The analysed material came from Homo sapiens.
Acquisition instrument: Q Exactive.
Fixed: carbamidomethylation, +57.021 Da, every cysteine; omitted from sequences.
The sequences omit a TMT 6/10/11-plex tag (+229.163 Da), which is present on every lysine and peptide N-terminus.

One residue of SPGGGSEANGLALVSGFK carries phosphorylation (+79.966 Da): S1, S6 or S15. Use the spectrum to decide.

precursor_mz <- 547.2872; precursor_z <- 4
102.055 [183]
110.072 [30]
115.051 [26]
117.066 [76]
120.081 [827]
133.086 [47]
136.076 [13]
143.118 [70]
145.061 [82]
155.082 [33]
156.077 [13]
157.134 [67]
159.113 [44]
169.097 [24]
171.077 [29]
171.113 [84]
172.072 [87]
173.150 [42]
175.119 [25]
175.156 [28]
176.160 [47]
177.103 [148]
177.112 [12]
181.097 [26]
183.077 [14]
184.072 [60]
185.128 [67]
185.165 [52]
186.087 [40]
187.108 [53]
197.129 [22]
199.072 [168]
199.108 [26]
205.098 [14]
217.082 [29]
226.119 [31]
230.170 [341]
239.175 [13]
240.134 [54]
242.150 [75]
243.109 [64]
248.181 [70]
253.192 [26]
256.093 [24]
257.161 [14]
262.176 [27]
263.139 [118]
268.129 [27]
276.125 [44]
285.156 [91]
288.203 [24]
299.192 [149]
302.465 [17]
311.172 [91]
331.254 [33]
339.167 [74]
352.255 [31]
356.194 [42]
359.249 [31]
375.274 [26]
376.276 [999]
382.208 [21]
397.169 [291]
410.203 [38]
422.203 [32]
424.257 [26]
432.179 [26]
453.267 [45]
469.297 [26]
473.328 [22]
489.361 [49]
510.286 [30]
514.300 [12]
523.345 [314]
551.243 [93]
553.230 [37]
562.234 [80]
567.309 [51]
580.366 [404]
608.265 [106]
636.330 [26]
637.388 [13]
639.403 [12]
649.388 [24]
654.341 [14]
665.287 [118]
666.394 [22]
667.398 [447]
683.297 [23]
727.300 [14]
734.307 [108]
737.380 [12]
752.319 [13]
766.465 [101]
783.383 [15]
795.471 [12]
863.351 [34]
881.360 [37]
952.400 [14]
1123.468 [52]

The ions b1 at 397.169, b4 at 608.265 and b5 at 665.287 fit S1 and not S6. S1 fits b1 at 397.169, b5 at 665.287 and y4 at 667.398; the alternative, S15, fails to. S1 bears the modification, and the peptide is S(ph)PGGGSEANGLALVSGFK.

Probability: 99%
Fragment ions: {"102.055": "E immonium", "115.051": "internal GG", "117.066": "internal GS-28", "120.081": "F immonium", "143.118": "internal GL-28", "145.061": "internal GS", "155.082": "internal PG", "157.134": "internal LA-28", "159.113": "internal VS-28", "169.097": "internal VS-18", "171.113": "internal GL", "172.072": "internal NG", "177.103": "internal GF-28", "185.128": "internal LA", "186.087": "internal AN", "187.108": "internal VS", "199.072": "internal SE-18", "205.098": "internal GF", "217.082": "internal SE", "230.170": "whole tag", "242.150": "internal GLA", "243.109": "internal ANG", "262.176": "y2(2+)", "285.156": "internal NGL", "356.194": "internal ANGL", "359.249": "y1-17", "376.276": "y1", "397.169": "b1", "453.267": "b3-98", "510.286": "b4-98", "523.345": "y2", "551.243": "b3", "567.309": "b5-98", "580.366": "y3", "608.265": "b4", "649.388": "y4-18", "654.341": "b6-98", "665.287": "b5", "667.398": "y4", "734.307": "b6-18", "752.319": "b6", "766.465": "y5", "783.383": "b7-98", "863.351": "b7-18", "881.360": "b7", "952.400": "b8", "1123.468": "b10"}